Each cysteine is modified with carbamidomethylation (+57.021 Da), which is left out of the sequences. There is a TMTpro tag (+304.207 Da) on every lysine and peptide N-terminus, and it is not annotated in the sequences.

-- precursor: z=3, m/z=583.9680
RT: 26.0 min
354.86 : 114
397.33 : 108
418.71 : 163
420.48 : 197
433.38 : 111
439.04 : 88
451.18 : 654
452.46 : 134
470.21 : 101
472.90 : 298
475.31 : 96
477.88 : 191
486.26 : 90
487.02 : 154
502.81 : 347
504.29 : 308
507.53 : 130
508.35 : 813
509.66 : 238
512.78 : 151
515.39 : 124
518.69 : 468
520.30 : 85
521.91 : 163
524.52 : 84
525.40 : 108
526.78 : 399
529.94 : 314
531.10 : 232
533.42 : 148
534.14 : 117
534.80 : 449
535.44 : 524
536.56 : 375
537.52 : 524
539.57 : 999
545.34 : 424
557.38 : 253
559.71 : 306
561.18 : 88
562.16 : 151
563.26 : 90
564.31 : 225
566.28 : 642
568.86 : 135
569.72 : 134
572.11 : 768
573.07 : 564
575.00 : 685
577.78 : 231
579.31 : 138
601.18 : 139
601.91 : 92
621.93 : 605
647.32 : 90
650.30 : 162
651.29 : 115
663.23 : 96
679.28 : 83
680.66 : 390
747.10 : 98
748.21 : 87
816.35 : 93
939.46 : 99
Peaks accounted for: 451.18 (y1 +K), 566.28 (y2 +D), 539.57 (y7(2+)), 526.78 (b7-H2O(2+))
Candidate peptides:
1) EAS[Phospho]PSTLNDK 0.80
2) EASPS[Phospho]TLNDK 0.10
3) EASPST[Phospho]LNDK 0.05
Same sequence; the site is what is uncertain.
Organism: Mus musculus

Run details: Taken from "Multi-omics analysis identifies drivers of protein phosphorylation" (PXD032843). Biological source: Mus musculus. Recorded for this sample: strain: Collaborative Cross strains (mixed in multiplex); material: kidney; treatment: fasted 6 hours; extract: Fe-NTA phosphopeptide enrichment; multiplexed samples: male and female mice of 58 Collaborative Cross strains plus pooled reference. For digestion, trypsin was used. How were the ions fragmented? By CID. Expect fragment mass errors of up to 0.5 m/z.